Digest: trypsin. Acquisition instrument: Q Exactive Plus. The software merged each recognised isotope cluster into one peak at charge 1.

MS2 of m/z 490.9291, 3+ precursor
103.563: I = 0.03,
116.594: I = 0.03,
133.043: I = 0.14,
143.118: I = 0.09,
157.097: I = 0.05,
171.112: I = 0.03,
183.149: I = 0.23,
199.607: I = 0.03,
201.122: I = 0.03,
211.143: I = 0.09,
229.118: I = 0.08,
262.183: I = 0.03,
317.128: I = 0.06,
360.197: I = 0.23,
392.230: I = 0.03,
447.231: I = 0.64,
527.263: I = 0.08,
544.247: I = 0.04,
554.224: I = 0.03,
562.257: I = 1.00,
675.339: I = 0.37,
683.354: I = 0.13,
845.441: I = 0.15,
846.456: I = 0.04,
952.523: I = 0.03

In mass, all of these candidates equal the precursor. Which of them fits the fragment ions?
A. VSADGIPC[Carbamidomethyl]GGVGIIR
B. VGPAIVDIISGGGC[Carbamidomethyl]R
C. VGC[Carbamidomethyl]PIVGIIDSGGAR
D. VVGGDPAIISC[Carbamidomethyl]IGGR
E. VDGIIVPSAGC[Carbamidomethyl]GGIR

VGC[Carbamidomethyl]PIVGIIDSGGAR (C).

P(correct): 99%
Peak assignments: 360.20 is y4+; 447.23 is y5+; 562.26 is y6+; 675.34 is y7+; 845.44 is y9+; 157.10 is b2+; 317.13 is b3+; 527.26 is b5+; 683.35 is b7+; 544.25 is y6-H2O+; 143.12 is internal GI-CO; 171.11 is internal GI; 183.15 is internal PI-CO; 201.12 is internal ID-CO; 211.14 is internal PI; 229.12 is internal ID; 133.04 is imm. C(cam)